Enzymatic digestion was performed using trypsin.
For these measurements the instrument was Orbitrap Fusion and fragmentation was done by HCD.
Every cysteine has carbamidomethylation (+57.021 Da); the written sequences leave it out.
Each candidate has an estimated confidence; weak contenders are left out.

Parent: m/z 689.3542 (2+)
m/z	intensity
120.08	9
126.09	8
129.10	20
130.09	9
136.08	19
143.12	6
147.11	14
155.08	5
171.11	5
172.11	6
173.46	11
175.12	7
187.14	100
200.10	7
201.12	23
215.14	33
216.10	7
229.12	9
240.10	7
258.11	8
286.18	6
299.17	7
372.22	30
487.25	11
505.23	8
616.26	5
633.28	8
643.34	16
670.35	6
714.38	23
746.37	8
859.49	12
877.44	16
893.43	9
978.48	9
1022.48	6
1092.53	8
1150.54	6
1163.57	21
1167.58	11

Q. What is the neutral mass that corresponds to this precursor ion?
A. The neutral mass is 1376.694 Da, from (m/z − 1.00728) × 2.

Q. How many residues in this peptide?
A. Length: 14 residues.

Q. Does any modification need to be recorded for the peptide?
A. No reportable modification.

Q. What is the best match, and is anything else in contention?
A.
1. TIANTYAGVDGPAK 99%

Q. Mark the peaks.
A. y1-H2O = 129.10, y1-NH3 = 130.09, immonium Y = 136.08, y1 = 147.11, int(GP) = 155.08, a2 = 187.14, y2-NH3 = 201.12, b2 = 215.14, int(NT) = 216.10, b3 = 286.18, int(IAN) = 299.17, y4 = 372.22, y5 = 487.25, y7 = 643.34, y8 = 714.38, y9 = 877.44, y10 = 978.48, y11 = 1092.53, y12 = 1163.57

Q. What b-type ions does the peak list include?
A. b2 and b3.